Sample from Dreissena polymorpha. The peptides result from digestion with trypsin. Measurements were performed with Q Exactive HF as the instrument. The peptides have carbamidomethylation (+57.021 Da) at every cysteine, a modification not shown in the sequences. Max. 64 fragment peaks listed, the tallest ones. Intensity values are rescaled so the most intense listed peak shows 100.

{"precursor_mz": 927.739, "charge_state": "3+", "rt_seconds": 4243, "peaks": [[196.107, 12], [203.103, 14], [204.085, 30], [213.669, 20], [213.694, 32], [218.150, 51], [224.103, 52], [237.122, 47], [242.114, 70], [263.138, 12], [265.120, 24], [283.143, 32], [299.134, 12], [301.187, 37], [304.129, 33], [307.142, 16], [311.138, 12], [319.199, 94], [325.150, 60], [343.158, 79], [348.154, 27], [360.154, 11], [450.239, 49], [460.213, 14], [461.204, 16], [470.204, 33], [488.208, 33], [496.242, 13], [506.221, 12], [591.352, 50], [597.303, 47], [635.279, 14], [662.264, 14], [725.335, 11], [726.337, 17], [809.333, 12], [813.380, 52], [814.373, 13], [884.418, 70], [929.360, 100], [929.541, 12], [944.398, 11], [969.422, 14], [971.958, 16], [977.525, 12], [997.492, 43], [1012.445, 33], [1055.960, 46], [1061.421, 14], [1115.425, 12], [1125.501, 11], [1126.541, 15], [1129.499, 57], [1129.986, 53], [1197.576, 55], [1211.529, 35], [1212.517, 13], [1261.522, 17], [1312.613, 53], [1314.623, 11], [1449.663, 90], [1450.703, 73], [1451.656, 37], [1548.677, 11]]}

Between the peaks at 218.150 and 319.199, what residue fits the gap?
A residue mass of 101.048, that of threonine (T), matches the observed gap of 101.049.

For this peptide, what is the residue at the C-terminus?
K (lysine).

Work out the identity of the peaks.
319.199 y3
1449.663 y13
343.158 b4-H2O
242.114 b3-H2O
884.418 y8
1129.499 y20++
1197.576 y11
1312.613 y12
813.380 y7
218.150 y2
450.239 y4
237.122 int. TY-CO
597.303 y5
1055.960 y19++
997.492 y9
301.187 y3-H2O
1012.445 y18++
304.129 int. MTA
283.143 int. YF-CO
265.120 int. TY
726.337 y6
1126.541 y10
203.103 int. TT
311.138 int. YF
506.221 b5-H2O
725.335 y13++

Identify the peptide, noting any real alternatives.
1) GTTTYFSSNCNVHDAEIASEFMTAK, 99%

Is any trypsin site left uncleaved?
None.

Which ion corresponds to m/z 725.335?
The peak at m/z 725.335 belongs to y13++, i.e. the last 13 residues (HDAEIASEFMTAK), charge 2+.